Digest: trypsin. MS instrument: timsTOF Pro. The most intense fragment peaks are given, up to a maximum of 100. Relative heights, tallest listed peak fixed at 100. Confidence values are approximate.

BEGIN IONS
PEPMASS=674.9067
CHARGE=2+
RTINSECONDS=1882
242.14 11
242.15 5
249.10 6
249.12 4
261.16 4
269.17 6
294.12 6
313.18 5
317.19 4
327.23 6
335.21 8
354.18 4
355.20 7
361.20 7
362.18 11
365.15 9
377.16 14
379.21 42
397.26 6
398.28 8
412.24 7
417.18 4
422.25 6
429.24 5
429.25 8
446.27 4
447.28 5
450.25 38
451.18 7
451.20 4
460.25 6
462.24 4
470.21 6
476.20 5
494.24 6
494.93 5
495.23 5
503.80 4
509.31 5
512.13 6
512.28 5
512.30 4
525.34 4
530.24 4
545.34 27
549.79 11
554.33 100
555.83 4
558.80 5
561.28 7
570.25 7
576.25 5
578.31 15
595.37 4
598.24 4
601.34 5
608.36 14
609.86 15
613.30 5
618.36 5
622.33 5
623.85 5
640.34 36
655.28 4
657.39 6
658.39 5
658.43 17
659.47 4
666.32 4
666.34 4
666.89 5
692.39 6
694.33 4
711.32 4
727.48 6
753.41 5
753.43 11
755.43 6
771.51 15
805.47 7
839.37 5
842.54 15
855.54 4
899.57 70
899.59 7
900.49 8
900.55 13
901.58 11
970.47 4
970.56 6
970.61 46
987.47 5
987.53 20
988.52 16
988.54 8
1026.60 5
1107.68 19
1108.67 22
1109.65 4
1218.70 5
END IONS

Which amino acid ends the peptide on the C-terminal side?
Residue: arginine (R).

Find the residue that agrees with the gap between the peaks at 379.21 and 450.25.
They sit 71.04 apart, and that matches alanine (A) (residue mass 71.04).

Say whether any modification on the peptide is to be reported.
No modifications to list.

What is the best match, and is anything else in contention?
IQHAGALLVTAVR 99%

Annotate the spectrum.
446.27 y4, 545.34 y5, 658.43 y6, 771.51 y7, 842.54 y8, 899.57 y9, 970.61 y10, 554.33 y11²⁺, 618.36 y12²⁺, 242.15 b2, 379.21 b3, 450.25 b4, 578.31 b6, 429.25 y4-NH3, 1218.70 y12-NH3, 609.86 y12-NH3²⁺, 361.20 b3-H2O, 362.18 b3-NH3, 561.28 b6-NH3

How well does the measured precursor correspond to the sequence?
The theoretical value, m/z 674.9066, yields a relative error of +0.1 ppm.

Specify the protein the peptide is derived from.
histidine kinase (phoR, A0A0H3C6G0), residues 124 to 136.